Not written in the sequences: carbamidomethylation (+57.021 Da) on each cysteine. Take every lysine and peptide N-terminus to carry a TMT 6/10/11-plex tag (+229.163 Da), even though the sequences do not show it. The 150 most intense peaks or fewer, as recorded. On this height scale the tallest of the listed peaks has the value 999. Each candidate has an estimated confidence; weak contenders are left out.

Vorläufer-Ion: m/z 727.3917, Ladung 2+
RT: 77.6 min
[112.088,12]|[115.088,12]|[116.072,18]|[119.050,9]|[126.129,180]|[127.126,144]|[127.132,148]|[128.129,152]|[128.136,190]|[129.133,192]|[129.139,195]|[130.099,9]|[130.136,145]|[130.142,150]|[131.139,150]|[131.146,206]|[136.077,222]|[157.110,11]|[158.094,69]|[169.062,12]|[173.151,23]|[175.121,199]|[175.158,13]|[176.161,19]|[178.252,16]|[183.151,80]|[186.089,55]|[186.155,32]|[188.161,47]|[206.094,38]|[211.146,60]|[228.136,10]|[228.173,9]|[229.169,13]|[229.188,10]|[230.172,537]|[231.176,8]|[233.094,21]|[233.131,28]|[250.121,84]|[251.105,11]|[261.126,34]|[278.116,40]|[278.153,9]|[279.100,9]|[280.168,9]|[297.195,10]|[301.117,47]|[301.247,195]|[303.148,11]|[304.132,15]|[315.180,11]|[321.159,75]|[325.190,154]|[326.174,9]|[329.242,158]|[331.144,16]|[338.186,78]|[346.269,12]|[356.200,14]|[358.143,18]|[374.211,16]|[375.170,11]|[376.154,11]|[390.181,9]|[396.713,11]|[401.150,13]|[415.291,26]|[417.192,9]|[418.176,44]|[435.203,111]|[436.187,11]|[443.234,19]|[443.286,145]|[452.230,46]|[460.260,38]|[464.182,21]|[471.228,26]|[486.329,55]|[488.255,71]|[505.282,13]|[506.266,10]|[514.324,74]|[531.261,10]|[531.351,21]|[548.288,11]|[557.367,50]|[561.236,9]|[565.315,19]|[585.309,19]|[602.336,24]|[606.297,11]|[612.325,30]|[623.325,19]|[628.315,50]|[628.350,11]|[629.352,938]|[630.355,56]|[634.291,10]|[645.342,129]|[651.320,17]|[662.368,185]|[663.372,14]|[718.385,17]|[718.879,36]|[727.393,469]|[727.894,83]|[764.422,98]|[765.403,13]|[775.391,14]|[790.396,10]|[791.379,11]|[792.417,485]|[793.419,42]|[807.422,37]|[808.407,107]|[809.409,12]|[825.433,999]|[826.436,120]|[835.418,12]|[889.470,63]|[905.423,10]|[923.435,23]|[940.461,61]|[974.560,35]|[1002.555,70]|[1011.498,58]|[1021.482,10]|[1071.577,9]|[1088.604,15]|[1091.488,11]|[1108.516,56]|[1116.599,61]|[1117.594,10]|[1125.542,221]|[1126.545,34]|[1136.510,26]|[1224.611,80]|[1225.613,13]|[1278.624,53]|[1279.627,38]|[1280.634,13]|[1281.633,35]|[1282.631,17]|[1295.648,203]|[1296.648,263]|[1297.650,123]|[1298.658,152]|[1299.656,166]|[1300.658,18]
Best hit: VNADYPLNYR, 0.99
Elemental formula: C63[13C]4H101N16[15N]O19
Theoretical neutral mass: 1452.7564 Da
Mass error: +8.5 ppm
Bond coverage: 9 of 9
Protein match: Rubrerythrin (Dhaf_0382, B8G1S6)
What each peak is: 112.088 -> immonium R-NH3, 126.129 -> reporter, 127.126 -> reporter, 127.132 -> reporter, 128.129 -> reporter, 128.136 -> reporter, 129.133 -> reporter, 129.139 -> reporter, 130.136 -> reporter, 130.142 -> reporter, 131.139 -> reporter, 131.146 -> reporter, 136.077 -> immonium Y, 157.110 -> y1-H2O, 158.094 -> y1-NH3, 175.121 -> y1, 183.151 -> int PL-CO, 186.089 -> int NA, 211.146 -> int PL, 228.136 -> int LN, 230.172 -> whole tag, 231.176 -> whole tag isotope, 233.131 -> int YP-CO, 250.121 -> int NY-CO, 251.105 -> int DY-CO, 261.126 -> int YP, 278.116 -> int NY, 279.100 -> int DY, 301.117 -> int NAD, 301.247 -> a1, 321.159 -> y2-NH3, 325.190 -> int PLN, 329.242 -> b1, 338.186 -> y2, 374.211 -> int YPL, 376.154 -> int DYP, 415.291 -> a2, 435.203 -> y3-NH3, 443.286 -> b2, 452.230 -> y3, 464.182 -> int NADY, 486.329 -> a3, 488.255 -> int YPLN, 514.324 -> b3, 548.288 -> y4-NH3, 565.315 -> y4, 612.325 -> b4-NH3, 629.352 -> b4, 630.355 -> b4 isotope, 645.342 -> y5-NH3, 662.368 -> y5, 663.372 -> y5 isotope, 718.385 -> parent-H2O 2+, 718.879 -> parent-NH3 2+, 727.393 -> parent 2+, 727.894 -> parent 2+ isotope, 764.422 -> a5, 775.391 -> b5-NH3, 792.417 -> b5, 793.419 -> b5 isotope, 808.407 -> y6-NH3, 809.409 -> y6-NH3 isotope, 825.433 -> y6, 826.436 -> y6 isotope, 889.470 -> b6, 923.435 -> y7-NH3, 940.461 -> y7, 974.560 -> a7, 1002.555 -> b7, 1011.498 -> y8, 1088.604 -> a8, 1108.516 -> y9-NH3, 1116.599 -> b8, 1117.594 -> b8 isotope, 1125.542 -> y9, 1126.545 -> y9 isotope

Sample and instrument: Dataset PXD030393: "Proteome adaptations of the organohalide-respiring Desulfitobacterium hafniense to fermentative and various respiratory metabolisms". This one is from Desulfitobacterium hafniense DCB-2. Recorded for this sample: strain: DCB-2; material: cells; extract: OFF-Gel peptide fraction; fraction: 05. Proteolytic enzyme: trypsin. Peptides were fragmented with HCD and the spectra were recorded on Orbitrap Fusion Lumos.